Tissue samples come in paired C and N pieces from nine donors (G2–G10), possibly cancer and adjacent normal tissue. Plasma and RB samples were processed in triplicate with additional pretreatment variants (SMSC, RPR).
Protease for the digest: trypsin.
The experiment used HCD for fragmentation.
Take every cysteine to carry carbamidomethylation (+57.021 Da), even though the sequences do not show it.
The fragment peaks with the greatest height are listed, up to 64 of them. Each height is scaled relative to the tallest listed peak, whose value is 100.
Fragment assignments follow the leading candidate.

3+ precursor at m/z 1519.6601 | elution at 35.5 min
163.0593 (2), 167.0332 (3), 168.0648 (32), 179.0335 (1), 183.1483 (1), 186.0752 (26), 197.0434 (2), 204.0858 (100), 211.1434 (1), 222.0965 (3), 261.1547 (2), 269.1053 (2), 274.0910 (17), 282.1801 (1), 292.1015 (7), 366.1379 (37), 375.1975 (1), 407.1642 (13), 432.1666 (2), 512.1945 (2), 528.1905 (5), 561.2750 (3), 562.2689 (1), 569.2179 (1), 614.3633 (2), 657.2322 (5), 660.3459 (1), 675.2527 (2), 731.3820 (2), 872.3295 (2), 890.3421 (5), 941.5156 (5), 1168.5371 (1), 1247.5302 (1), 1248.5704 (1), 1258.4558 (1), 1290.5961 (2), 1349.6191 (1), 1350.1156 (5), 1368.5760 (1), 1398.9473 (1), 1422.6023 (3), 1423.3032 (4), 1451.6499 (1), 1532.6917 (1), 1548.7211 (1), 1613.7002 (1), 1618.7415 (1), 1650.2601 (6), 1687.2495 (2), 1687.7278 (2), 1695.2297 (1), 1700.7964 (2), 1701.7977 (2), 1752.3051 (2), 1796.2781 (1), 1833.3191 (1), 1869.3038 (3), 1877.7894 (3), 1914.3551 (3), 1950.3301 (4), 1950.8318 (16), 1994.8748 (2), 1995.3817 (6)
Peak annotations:
168.0648	ox HexNAc-2H2O
183.1483	int. PI-CO
186.0752	ox HexNAc-H2O
204.0858	ox HexNAc
211.1434	int. PI
261.1547	y3
269.1053	b2
282.1801	int. PIA
366.1379	ox HexHexNAc
375.1975	y4
432.1666	b3
528.1905	ox Hex2HexNAc
561.2750	y5
660.3459	y6
675.2527	b5
731.3820	y7
872.3295	b7-H2O
890.3421	b7
941.5156	y9
1548.7211	Y0^2
1650.2601	Y1^2
1994.8748	Y5^2
1995.3817	Y5^2+i
Proposed peptide: MHYDQSQPPYYNVTAM(ox)NVPIAVWNGGK carrying about 1461 Da of N-glycan of unsettled composition (prob. 90%)
Precursor neutral mass: 4555.958 Da